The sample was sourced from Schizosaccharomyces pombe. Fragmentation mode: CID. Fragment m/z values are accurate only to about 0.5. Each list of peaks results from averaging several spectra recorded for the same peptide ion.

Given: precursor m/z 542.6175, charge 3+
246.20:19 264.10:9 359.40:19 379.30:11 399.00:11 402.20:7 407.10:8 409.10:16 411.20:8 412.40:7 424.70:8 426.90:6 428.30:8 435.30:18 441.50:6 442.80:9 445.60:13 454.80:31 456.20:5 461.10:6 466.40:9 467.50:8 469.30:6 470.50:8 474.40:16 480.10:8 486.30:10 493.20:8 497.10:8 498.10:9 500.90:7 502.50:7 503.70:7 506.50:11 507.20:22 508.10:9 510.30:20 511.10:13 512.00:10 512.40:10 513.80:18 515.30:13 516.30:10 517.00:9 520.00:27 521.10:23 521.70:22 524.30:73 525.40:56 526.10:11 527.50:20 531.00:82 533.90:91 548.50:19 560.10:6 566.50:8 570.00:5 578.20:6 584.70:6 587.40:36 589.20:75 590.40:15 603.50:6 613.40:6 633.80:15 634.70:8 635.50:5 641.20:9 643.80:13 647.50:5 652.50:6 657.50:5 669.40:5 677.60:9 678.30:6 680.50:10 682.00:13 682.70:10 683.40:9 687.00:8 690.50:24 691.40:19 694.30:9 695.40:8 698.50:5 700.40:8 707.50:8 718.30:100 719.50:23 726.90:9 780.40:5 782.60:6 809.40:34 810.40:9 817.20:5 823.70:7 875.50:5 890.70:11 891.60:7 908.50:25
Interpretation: EPIIIENVEDDLAR (confidence 0.99)
Modifications: none; Chemical formula: C70H116N18O26; Matched intensity: 33%; Protein: Probable rRNA-processing protein ebp2 (ebp2, O13802); Order not shown by the fragments: E1-I3, A13-R14
Explained peaks:
246.20  y2
359.40  y3
474.40  y4
589.20  y5
718.30  y6
409.10  y7++
466.40  y8++
531.00  y9++
587.40  y10++
643.80  y11++
809.40  b7
908.50  b8
454.80  b8++
456.20  y4-H2O
435.30  b4-H2O
700.40  y12++ or y6-H2O
810.40  b7 isotope